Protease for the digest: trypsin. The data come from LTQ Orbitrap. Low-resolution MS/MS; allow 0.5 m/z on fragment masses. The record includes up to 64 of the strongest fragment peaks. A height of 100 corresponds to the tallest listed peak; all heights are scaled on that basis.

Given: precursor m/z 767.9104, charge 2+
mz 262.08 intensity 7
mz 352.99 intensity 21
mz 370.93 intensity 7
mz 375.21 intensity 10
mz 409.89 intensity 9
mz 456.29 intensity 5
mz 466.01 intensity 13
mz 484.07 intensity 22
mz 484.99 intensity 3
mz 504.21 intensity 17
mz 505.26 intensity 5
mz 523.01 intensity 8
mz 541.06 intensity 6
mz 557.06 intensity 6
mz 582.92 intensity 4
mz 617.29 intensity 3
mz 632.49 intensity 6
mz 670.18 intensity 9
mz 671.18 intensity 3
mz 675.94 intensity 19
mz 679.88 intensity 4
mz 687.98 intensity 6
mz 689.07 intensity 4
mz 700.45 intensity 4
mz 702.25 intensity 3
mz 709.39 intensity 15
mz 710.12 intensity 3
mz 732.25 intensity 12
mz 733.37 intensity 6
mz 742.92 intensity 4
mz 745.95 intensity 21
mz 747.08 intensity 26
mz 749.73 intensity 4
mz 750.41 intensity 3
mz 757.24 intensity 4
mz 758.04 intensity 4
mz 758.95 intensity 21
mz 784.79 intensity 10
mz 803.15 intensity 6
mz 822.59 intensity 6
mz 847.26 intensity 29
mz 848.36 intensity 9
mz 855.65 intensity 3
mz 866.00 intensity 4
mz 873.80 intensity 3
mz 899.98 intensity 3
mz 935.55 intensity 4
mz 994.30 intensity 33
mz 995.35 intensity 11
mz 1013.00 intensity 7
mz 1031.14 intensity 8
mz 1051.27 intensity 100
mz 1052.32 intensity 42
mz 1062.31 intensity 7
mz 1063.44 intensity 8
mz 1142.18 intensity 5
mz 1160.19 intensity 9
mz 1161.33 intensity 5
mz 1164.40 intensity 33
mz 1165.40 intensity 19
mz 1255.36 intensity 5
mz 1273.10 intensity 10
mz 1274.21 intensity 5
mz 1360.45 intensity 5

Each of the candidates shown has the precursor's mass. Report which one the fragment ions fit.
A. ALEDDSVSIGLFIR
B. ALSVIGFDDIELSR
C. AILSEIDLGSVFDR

B; ALSVIGFDDIELSR. Totals of matched b and y ions: 3 for A, 20 for B and 5 for C.

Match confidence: near certain
Labelled peaks:
262.08  y(2)
375.21  y(3)
504.21  y(4)
617.29  y(5)
732.25  y(6)
847.26  y(7)
994.30  y(8)
1051.27  y(9)
1164.40  y(10)
675.94  y(12)^2
370.93  b(4)
484.07  b(5)
541.06  b(6)
803.15  b(8)
1160.19  b(11)
1360.45  b(13)
352.99  b(4)-H2O
466.01  b(5)-H2O
523.01  b(6)-H2O
670.18  b(7)-H2O
1255.36  b(12)-H2O
456.29  a(5)
758.95  parent-H2O^2
484.99  b(5)+i
505.26  y(4)+i
671.18  b(7)-H2O+i
733.37  y(6)+i
848.36  y(7)+i
995.35  y(8)+i
1052.32  y(9)+i
1161.33  b(11)+i
1165.40  y(10)+i